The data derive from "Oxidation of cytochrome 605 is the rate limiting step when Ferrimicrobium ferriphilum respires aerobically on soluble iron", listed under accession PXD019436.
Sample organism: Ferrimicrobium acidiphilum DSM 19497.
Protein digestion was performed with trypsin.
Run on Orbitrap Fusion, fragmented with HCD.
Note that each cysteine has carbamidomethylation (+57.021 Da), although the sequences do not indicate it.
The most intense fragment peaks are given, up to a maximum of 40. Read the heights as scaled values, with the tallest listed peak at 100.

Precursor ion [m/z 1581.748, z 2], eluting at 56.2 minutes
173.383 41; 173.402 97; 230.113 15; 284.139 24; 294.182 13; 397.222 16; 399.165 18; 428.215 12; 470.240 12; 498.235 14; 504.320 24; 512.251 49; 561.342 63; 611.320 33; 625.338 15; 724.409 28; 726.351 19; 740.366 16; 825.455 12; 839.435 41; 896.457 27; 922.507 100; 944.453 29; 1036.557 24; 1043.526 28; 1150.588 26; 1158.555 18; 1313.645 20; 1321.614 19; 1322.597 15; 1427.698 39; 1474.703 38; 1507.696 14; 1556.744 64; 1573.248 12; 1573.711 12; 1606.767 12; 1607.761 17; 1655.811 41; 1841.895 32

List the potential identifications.
VN[Deamidated]PWIDLGFDYWVENYNNPTYGPLFK - 0.95

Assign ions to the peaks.
284.139: int. PW
294.182: y2
397.222: int. PWI
399.165: int. N[Deamidated]PW
470.240: a4
498.235: b4
504.320: y4
512.251: int. N[Deamidated]PWI
561.342: y5
611.320: b5
625.338: int. PWIDL
724.409: y6
726.351: b6
825.455: y7
839.435: b7
896.457: b8
922.507: y8
1036.557: y9
1043.526: b9
1150.588: y10
1158.555: b10
1313.645: y11
1321.614: b11
1427.698: y12
1474.703: y24^2
1507.696: b12
1556.744: y13
1573.248: precursor-NH3^2
1606.767: b13
1607.761: b13 isotope
1655.811: y14
1841.895: y15

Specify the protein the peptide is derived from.
Periplasmic oligopeptide-binding protein (oppA, A0A0D8FXN5), residues 342 to 367.